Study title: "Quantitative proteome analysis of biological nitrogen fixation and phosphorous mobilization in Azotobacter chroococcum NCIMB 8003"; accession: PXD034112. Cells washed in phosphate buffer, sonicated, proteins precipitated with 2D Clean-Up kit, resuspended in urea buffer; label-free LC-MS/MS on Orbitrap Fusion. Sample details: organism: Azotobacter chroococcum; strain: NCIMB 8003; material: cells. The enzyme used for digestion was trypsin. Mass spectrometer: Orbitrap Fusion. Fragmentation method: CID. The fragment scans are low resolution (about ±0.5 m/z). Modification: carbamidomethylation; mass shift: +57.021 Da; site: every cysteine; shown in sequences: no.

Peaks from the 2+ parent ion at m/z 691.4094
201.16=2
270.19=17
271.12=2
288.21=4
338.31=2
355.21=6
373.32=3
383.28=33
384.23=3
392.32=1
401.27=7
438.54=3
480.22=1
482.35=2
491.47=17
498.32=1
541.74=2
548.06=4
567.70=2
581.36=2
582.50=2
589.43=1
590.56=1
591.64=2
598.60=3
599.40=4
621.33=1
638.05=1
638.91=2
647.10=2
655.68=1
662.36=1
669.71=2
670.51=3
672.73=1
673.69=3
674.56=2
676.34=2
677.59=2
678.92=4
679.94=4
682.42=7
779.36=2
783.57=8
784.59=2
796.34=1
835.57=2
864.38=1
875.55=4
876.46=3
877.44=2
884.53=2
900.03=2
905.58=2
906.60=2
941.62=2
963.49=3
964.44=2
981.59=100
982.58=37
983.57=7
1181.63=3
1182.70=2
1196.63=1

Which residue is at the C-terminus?
The residue is lysine (K).

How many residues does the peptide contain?
Peptide length = 13 residues.

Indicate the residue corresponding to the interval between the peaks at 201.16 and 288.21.
A gap of 87.05 fits serine (S), residue mass 87.03.

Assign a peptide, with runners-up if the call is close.
SISIPTPPLDTLK
Estimated confidence: 99%
Next best: none in contention

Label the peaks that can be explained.
| m/z | ion |
|---|---|
| 201.16 | b2 |
| 270.19 | b3-H2O |
| 288.21 | b3 |
| 373.32 | a4 |
| 383.28 | b4-H2O |
| 401.27 | b4 |
| 482.35 | y9-H2O 2+ |
| 491.47 | y9 2+ |
| 548.06 | y10 2+ |
| 581.36 | b6-H2O |
| 589.43 | y5 |
| 599.40 | b6 |
| 682.42 | parent-H2O 2+ |
| 783.57 | y7 |
| 784.59 | y7 13C |
| 963.49 | y9-H2O |
| 964.44 | y9-H2O 13C |
| 981.59 | y9 |
| 982.58 | y9 13C |
| 1181.63 | y11 |
| 1182.70 | y11 13C |

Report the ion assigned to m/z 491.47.
m/z 491.47: y9 2+, the last 9 residues (PTPPLDTLK), charge 2+.

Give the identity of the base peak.
m/z 981.59 = y9; the last 9 residues (PTPPLDTLK), charge 1+.

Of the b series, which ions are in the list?
b2, b3, b4 and b6.